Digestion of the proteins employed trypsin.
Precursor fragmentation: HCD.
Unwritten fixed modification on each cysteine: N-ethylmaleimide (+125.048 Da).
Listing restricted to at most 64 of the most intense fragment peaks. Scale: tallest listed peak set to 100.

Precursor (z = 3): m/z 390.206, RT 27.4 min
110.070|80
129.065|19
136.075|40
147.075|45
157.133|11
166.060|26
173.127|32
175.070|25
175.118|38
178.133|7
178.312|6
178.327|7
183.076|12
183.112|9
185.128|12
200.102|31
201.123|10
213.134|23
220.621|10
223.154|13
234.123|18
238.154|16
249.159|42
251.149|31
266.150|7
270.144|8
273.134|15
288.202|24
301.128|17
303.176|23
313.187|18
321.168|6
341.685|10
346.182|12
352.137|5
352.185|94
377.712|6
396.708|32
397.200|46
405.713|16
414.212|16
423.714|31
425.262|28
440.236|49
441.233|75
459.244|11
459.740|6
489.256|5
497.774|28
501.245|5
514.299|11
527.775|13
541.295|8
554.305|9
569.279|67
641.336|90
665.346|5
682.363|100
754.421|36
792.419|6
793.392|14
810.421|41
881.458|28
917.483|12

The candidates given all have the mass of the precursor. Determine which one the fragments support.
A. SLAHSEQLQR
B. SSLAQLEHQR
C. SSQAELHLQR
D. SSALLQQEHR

Best fit: B
Matched b and y ions stand at 4 for A, 14 for B, 5 for C and 7 for D.

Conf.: 99%
Fragment annotation: Imm-H at 110.070 | a2 at 147.075 | int. LA-CO at 157.133 | int. SL-CO at 173.127 | b2 at 175.070 | y1 at 175.118 | int. SL-H2O at 183.112 | int. LA at 185.128 | int. AQ at 200.102 | int. SL at 201.123 | y3²⁺ at 220.621 | b3-H2O at 270.144 | y2 at 303.176 | int. LAQ at 313.187 | y5²⁺ at 341.685 | y6-H2O²⁺ at 396.708 | y6-NH3²⁺ at 397.200 | y6²⁺ at 405.713 | y3 at 440.236 | y7²⁺ at 441.233 | y8-NH3²⁺ at 489.256 | y8²⁺ at 497.774 | y9²⁺ at 541.295 | y4 at 569.279 | y5 at 682.363 | y6-NH3 at 793.392 | y6 at 810.421 | y7 at 881.458
Further peaks fit a co-eluting peptide: IHYISEHIR (3+), giving b2 at 251.149 | y2 at 288.202 | b3 at 414.212 | y3 at 425.262 | y4 at 554.305 | y5 at 641.336 | y6 at 754.421 | y7 at 917.483